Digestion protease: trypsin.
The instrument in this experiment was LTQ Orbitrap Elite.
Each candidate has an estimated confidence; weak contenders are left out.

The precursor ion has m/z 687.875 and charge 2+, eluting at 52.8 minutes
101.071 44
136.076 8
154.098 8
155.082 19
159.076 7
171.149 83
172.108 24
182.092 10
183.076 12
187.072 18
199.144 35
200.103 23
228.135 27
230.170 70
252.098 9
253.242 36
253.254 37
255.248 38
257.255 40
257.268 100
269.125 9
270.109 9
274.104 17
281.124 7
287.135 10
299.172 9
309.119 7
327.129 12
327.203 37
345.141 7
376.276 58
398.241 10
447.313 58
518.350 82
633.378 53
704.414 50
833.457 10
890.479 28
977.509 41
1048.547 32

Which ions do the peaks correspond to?
m/z 376.28: y1 +K[+229.1629]
m/z 447.31: y2 +A
m/z 518.35: y3 +A
m/z 633.38: y4 +D
m/z 704.41: y5 +A
m/z 833.46: y6 +E
m/z 890.48: y7 +G
m/z 977.51: y8 +S
m/z 1048.55: y9 +A
m/z 199.14: b2 +VV
m/z 327.20: b3 +Q
m/z 398.24: b4 +A
m/z 171.15: a2
m/z 159.08: internal AS
m/z 172.11: internal QA-CO
m/z 187.07: internal GE
m/z 200.10: internal QA
m/z 228.14: internal VQ
m/z 269.13: internal QAS-H2O
m/z 274.10: internal SGE
m/z 287.14: internal QAS
m/z 299.17: internal VQA
m/z 345.14: internal ASGE
m/z 101.07: Imm-Q
m/z 230.17: whole tag

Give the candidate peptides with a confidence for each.
1) VVQASGEADAAK[+229.1629] (0.99)

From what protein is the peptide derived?
Prohibitin (MGAL_10B003470, A0A8B6BJW5), residues 225 to 236.